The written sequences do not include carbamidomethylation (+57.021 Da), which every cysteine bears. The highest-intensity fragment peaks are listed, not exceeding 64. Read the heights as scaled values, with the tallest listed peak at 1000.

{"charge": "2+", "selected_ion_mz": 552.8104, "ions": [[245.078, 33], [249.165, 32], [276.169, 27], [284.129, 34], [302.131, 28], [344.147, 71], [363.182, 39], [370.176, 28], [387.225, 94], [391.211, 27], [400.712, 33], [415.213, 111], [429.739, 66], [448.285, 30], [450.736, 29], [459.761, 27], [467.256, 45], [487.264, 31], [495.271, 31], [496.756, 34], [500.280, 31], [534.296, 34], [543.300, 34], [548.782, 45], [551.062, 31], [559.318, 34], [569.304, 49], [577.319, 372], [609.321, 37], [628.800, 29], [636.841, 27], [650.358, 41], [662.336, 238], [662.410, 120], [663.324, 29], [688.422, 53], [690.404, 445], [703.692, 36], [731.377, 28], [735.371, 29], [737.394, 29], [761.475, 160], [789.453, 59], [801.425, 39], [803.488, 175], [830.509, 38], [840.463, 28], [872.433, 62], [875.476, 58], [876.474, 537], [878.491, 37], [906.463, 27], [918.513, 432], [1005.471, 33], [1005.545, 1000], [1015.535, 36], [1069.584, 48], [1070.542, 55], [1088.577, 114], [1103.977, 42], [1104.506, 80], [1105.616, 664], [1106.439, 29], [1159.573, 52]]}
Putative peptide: VSDIIK[+86.0368]SEK (prob. 0.75); alternatively VSDIIKSEK[+86.0368] (prob. 0.15)
The fragments leave the site open.
Protein: E3 UFM1-protein ligase 1 (Ufl1, Q8CCJ3)
Residues: 97-105
Taxon: Mus musculus
Precursor neutral mass: 1103.606 Da
Peak identities (first sequence): 302.131 = b3, 363.182 = y3, 387.225 = a4, 415.213 = b4, 459.761 = y7++, 577.319 = y4, 690.404 = y5, 803.488 = y6, 918.513 = y7, 1005.545 = y8

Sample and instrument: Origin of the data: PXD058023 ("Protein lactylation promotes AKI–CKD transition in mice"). The sample originates from Mus musculus. Sample conditions: material: kidney. Protease for the digest: trypsin. MS used: timsTOF Pro. Peaks come from MaxQuant's processed lists, in which most multiply charged fragments are given as 1+.